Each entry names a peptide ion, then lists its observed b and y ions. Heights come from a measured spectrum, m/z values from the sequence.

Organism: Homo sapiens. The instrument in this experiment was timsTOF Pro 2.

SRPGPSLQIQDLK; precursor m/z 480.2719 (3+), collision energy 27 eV
- 244.1404 | 268 b2
- 248.1373 | 416 b5^2
- 291.6534 | 395 b6^2
- 348.1954 | 126 b7^2
- 375.2238 | 374 y3
- 398.2146 | 661 b4
- 412.2247 | 240 b8^2
- 429.2582 | 487 y7^2
- 468.7667 | 476 b9^2
- 503.2824 | 553 y4
- 532.7960 | 292 b10^2
- 582.2994 | 1000 b6
- 598.3377 | 208 y11^2
- 616.3665 | 937 y5
- 695.3835 | 703 b7
- 744.4250 | 713 y6
- 823.4421 | 697 b8
- 857.5091 | 184 y7
- 936.5261 | 281 b9
- 944.5411 | 271 y8

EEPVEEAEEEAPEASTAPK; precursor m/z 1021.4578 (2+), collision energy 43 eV
- 259.0925 | 778 b2
- 356.1452 | 284 b3
- 416.2504 | 511 y4
- 455.2137 | 978 b4
- 503.2824 | 640 y5
- 574.3195 | 467 y6
- 584.2562 | 818 b5
- 703.3621 | 409 y7
- 713.2988 | 502 b6
- 784.3359 | 405 b7
- 800.4149 | 547 y8
- 871.4520 | 431 y9
- 913.3785 | 1000 b8
- 1000.4946 | 542 y10
- 1042.4211 | 502 b9
- 1129.5371 | 480 y11
- 1242.5009 | 302 b11
- 1258.5797 | 324 y12
- 1329.6168 | 240 y13
- 1458.6594 | 316 y14
- 1468.5962 | 409 b13

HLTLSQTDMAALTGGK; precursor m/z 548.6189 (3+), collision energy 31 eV
- 261.1557 | 256 y3
- 352.1979 | 301 b3
- 362.2034 | 354 y4
- 391.2138 | 439 b7^2
- 465.2820 | 1000 b4
- 475.2875 | 151 y5
- 514.2475 | 296 b9^2
- 546.3246 | 345 y6
- 552.3140 | 218 b5
- 617.3617 | 416 y7
- 680.3726 | 390 b6
- 748.4022 | 243 y8
- 749.3719 | 132 b15^2
- 781.4203 | 196 b7
- 863.4291 | 433 y9
- 896.4472 | 324 b8
- 964.4768 | 139 y10
- 1027.4877 | 250 b9
- 1098.5248 | 258 b10

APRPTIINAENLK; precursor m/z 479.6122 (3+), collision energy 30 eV
- 260.1969 | 124 y2
- 325.1983 | 217 b3
- 374.2398 | 312 y3
- 432.2585 | 268 b8^2
- 503.2824 | 440 y4
- 523.2987 | 980 b5
- 574.3195 | 258 y5
- 636.3828 | 939 b6
- 683.3961 | 74 y12^2
- 688.3624 | 1000 y6
- 749.4669 | 211 b7
- 801.4465 | 433 y7
- 863.5098 | 126 b8
- 934.5469 | 142 b9
- 1112.6310 | 143 y10

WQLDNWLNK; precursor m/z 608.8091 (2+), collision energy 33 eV
- 261.1557 | 399 y2
- 315.1452 | 1000 b2
- 374.2398 | 262 y3
- 543.2562 | 597 b4
- 560.3191 | 558 y4
- 674.3621 | 583 y5
- 789.3890 | 523 y6
- 902.4730 | 712 y7
- 1030.5316 | 421 y8
- 1070.5054 | 687 b8

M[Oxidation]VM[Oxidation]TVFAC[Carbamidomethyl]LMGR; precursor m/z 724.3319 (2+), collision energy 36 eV
- 247.1111 | 1000 b2
- 363.1809 | 366 y3
- 476.2650 | 394 y4
- 594.2626 | 94 b5
- 636.2956 | 551 y5
- 707.3327 | 461 y6
- 854.4011 | 559 y7
- 953.4695 | 327 y8
- 1054.5172 | 378 y9
- 1201.5526 | 232 y10
- 1216.5233 | 134 b10

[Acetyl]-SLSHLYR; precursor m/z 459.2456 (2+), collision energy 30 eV
- 243.1339 | 317 b2
- 338.1823 | 642 y2
- 451.2664 | 358 y3
- 467.2249 | 272 b4
- 580.3090 | 757 b5
- 588.3253 | 719 y4
- 675.3573 | 1000 y5
- 788.4413 | 98 y6

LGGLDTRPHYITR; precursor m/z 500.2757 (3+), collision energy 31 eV
- 228.1343 | 129 b3
- 276.1666 | 163 y2
- 341.2183 | 222 b4
- 345.1901 | 259 y5^2
- 389.2507 | 150 y3
- 471.7670 | 228 y7^2
- 522.2909 | 516 y8^2
- 552.3140 | 239 y4
- 579.8044 | 173 y9^2
- 664.8571 | 735 y11^2
- 689.3729 | 178 y5
- 693.3679 | 1000 y12^2
- 713.3940 | 62 b7
- 786.4257 | 222 y6
- 1110.5691 | 173 b10

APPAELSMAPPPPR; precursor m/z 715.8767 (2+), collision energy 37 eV
- 466.2296 | 993 b5
- 563.3300 | 1000 y5
- 579.3137 | 691 b6
- 765.4076 | 168 y7
- 852.4396 | 618 y8
- 965.5237 | 517 y9
- 1262.6561 | 463 y12